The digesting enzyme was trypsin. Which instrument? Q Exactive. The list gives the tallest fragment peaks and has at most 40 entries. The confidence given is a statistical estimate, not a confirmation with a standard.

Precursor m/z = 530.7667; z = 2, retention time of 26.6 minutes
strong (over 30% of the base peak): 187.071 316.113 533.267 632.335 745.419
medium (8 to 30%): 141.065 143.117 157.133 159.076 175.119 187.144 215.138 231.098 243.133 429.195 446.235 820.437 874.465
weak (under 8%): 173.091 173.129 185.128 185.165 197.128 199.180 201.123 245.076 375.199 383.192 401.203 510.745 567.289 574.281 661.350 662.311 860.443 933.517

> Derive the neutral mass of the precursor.
Applying (m/z − 1.00728) × 2 yields 1059.519 Da.

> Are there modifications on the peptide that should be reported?
Yes, the peptide is modified: deamidation on Q9.

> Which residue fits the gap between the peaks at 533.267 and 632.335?
Here the gap is 99.068, a match for valine (V) with its residue mass of 99.068.

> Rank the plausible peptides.
ADELVASAQ(+0.98)R
Est. probability: 95%

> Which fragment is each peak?
175.119 -> y1 +R; 375.199 -> y3 +AQ(+0.98); 533.267 -> y5 +AS; 632.335 -> y6 +V; 745.419 -> y7 +L; 874.465 -> y8 +E; 187.071 -> b2 +AD; 316.113 -> b3 +E; 429.195 -> b4 +L; 159.076 -> a2; 401.203 -> a4; 215.138 -> internal EL-CO; 243.133 -> internal EL; 245.076 -> internal DE

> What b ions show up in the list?
b2, b3 and b4.